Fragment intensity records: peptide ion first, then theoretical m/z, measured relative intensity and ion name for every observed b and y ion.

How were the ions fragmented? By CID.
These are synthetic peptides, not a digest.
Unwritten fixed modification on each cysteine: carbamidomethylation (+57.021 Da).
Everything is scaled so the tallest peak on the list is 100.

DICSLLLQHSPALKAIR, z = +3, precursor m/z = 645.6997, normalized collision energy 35
229.118 3 b2
244.171 1 y4++
288.203 1 y2
336.232 1 y6++
359.240 2 y3
384.758 6 y7++
389.149 4 b3
428.274 5 y8++
476.181 2 b4
487.335 6 y4
496.804 8 y9++
540.779 1 b9++
584.295 1 b10++
589.265 5 b5
600.419 4 y5
617.375 30 y11++
668.340 1 b12++
671.456 2 y6
673.917 19 y12++
702.349 4 b6
724.882 1 b13++
730.459 10 y13++
768.509 7 y7
773.975 56 y14++
815.433 2 b7
824.448 2 b15++
853.990 100 y15++
855.541 8 y8
880.990 1 b16++
910.532 1 y16++
943.492 1 b8
992.600 3 y9
1080.551 1 b9
1120.659 1 y10
1167.583 1 b10
1233.743 1 y11
1335.673 1 b12
1346.827 1 y12
1448.757 1 b13
1459.911 1 y13
1546.943 1 y14

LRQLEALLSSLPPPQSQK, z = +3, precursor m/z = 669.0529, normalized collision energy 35
256.171 1 b4++
270.192 1 b2
275.171 1 y2
294.161 1 y5++
342.687 1 y6++
356.211 1 b6++
362.203 1 y3
391.214 24 y7++
398.251 1 b3
412.753 1 b7++
447.756 2 y8++
469.295 4 b8++
491.272 1 y9++
511.335 1 b4
512.811 2 b9++
534.788 3 y10++
556.327 13 b10++
587.315 3 y5
591.330 2 y11++
612.869 52 b11++
640.378 7 b5
647.872 6 y12++
683.390 1 y13++
684.367 4 y6
709.922 1 b13++
711.415 2 b6
758.448 1 b14++
781.420 100 y7
804.454 2 y15++
822.478 4 b15++
824.499 2 b7
865.994 2 b16++
894.504 4 y8
930.023 3 b17++
937.583 3 b8
981.536 2 y9
1024.615 1 b9
1068.568 1 y10
1111.647 2 b10
1181.652 1 y11
1224.731 7 b11
1321.784 1 b12

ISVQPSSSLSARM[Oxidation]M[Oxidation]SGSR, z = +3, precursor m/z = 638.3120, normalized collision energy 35
201.123 1 b2
262.151 1 y2
277.124 1 y5++
300.192 1 b3
319.172 1 y3
406.204 1 y4
428.250 6 b4
428.692 6 y7++
464.210 1 y8++
507.726 1 y9++
525.303 1 b5
553.240 1 y5
564.268 2 y10++
607.330 4 b12++
607.784 3 y11++
612.335 3 b6
651.300 1 y12++
680.848 1 b13++
694.816 2 y13++
699.367 2 b7
700.275 2 y6
743.343 100 y14++
754.366 1 b14++
797.882 1 b15++
807.372 24 y15++
856.376 1 y7
869.909 1 b17++
899.483 1 b9
900.422 12 y17++
927.414 1 y8
986.515 1 b10
1014.445 1 y9
1057.552 1 b11
1301.594 1 y12

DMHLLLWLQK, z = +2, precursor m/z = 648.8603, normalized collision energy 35
247.075 1 b2
275.171 5 y2
344.213 1 y5++
362.197 1 b6++
384.134 32 b3
388.255 12 y3
400.755 1 y6++
455.236 1 b7++
457.297 1 y7++
497.218 33 b4
511.778 3 b8++
525.827 100 y8++
574.335 44 y4
591.347 36 y9++
610.302 30 b5
687.419 39 y5
723.386 38 b6
800.503 63 y6
909.465 22 b7
913.587 48 y7
1022.549 17 b8
1050.646 6 y8
1150.608 14 b9

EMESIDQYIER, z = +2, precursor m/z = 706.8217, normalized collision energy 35
261.090 4 b2
304.162 19 y2
390.133 5 b3
412.201 1 y6++
417.246 19 y3
477.165 2 b4
512.259 3 y8++
576.780 9 y9++
580.309 29 y4
590.249 8 b5
642.300 3 y10++
823.394 100 y6
833.335 3 b7
936.479 16 y7
996.398 2 b8
1023.511 30 y8
1109.482 6 b9
1152.553 10 y9
1238.525 3 b10
1283.594 1 y10